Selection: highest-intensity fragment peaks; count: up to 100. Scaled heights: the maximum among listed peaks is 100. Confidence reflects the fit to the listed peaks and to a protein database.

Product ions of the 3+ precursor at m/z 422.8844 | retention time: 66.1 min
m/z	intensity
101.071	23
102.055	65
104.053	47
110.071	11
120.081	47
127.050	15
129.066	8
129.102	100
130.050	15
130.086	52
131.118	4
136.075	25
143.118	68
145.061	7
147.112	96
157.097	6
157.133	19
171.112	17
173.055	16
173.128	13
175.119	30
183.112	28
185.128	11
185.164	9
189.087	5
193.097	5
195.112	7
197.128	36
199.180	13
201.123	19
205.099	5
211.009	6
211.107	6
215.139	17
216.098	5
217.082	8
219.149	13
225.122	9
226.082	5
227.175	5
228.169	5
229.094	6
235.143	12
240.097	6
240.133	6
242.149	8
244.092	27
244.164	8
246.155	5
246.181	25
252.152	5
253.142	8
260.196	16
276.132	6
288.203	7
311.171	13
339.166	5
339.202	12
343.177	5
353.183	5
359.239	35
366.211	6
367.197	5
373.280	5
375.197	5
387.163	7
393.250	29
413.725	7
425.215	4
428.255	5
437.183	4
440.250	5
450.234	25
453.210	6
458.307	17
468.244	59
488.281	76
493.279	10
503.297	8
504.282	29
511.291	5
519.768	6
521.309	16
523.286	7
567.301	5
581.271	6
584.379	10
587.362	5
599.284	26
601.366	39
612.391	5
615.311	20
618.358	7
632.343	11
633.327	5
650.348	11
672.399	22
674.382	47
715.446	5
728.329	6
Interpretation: EVKEMEQFVK (prob. 99%)
Error: -0.9 ppm | Intensity explained: 44% | Bond coverage: 6 of 9 | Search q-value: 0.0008 | Order not fixed by the main ion series: E1-V2, K3-M5
Ions assigned:
147.112: y1
246.181: y2
393.250: y3
197.128: y3++
521.309: y4
650.348: y5
519.768: y8++
129.102: y1-H2O
130.086: y1-NH3
228.169: y2-H2O
503.297: y4-H2O
504.282: y4-NH3
632.343: y5-H2O
633.327: y5-NH3
211.107: b2-H2O
339.202: b3-H2O
468.244: b4-H2O
599.284: b5-H2O
728.329: b6-H2O
102.055: a1
201.123: a2
101.071: imm Q
104.053: imm M
120.081: imm F

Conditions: The study's record names Homo sapiens and Mus musculus. Protease used: trypsin. MS instrument: Q Exactive.